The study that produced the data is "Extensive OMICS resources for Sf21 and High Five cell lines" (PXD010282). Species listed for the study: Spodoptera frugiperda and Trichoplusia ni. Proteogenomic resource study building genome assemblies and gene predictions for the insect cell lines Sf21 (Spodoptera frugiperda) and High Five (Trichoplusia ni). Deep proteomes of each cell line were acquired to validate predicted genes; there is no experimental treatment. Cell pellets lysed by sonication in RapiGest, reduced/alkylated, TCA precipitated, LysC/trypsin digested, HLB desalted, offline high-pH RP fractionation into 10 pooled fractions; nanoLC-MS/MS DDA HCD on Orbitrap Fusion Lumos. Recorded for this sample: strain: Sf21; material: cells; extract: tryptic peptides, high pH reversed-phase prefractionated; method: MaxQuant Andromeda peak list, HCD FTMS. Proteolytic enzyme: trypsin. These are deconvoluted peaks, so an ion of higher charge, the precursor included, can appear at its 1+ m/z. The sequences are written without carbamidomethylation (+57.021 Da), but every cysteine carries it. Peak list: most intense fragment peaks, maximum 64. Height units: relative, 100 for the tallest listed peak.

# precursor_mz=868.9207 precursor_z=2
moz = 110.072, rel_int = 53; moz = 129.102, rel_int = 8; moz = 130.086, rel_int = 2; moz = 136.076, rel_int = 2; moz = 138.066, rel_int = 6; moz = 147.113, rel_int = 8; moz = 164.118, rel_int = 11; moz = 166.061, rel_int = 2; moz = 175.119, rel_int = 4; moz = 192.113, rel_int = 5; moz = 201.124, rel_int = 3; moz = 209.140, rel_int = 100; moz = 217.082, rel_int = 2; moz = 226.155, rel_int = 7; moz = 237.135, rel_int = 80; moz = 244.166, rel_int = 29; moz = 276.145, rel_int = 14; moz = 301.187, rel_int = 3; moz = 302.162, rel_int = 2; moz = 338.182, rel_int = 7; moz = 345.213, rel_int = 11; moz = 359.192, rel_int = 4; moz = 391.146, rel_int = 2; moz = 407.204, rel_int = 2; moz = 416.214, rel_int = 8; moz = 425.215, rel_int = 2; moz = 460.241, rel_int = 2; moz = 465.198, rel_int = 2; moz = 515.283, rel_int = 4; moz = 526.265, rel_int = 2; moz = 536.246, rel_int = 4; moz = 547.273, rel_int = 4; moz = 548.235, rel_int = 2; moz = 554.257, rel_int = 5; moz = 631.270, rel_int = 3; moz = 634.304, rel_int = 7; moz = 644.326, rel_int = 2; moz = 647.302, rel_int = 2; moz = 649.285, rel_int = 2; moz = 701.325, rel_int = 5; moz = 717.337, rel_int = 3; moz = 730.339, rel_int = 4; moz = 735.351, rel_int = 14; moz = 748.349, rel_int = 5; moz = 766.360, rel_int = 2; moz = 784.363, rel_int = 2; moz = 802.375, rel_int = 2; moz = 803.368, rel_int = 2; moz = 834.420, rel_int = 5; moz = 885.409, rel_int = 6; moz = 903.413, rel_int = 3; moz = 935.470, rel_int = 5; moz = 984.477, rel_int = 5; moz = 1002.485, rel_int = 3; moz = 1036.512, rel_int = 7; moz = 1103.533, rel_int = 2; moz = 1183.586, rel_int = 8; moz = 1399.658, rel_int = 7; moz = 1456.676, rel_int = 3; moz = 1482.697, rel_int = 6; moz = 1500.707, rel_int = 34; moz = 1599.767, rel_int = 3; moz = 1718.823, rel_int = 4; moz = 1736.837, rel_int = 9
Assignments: 147.113 y1+ +K, 244.166 y2+ +P, 345.213 y3+ +T, 460.241 y4+ +D, 547.273 y5+ +S, 634.304 y6+ +S, 735.351 y7+ +T, 834.420 y8+ +V, 935.470 y9+ +T, 1036.512 y10+ +T, 1183.586 y11+ +F, 1399.658 y13+ +SE, 1500.707 y14+ +T, 1599.767 y15+ +V, 237.135 b2+ +HV, 338.182 b3+ +T, 425.215 b4+ +S, 554.257 b5+ +E, 701.325 b6+ +F, 802.375 b7+ +T, 903.413 b8+ +T, 1002.485 b9+ +V, 1103.533 b10+ +T, 129.102 y1-H2O+, 130.086 y1-NH3+, 226.155 y2-H2O+, 717.337 y7-H2O+, 1482.697 y14-H2O+, 407.204 b4-H2O+, 536.246 b5-H2O+, 784.363 b7-H2O+, 885.409 b8-H2O+, 984.477 b9-H2O+, 209.140 a2+, 526.265 a5+, 1736.837 parent+, 201.124 int VT, 217.082 int SE, 391.146 int TSSD, 465.198 int TSEF, 110.072 Imm-H
Assignment: HVTSEFTTVTSSDTPK [almost certain, 99%]
Modified residues: none
Theoretical neutral mass: 1735.8265 Da
Precursor mass error: +0.2 ppm
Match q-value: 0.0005
Neutral mass: 1735.827 Da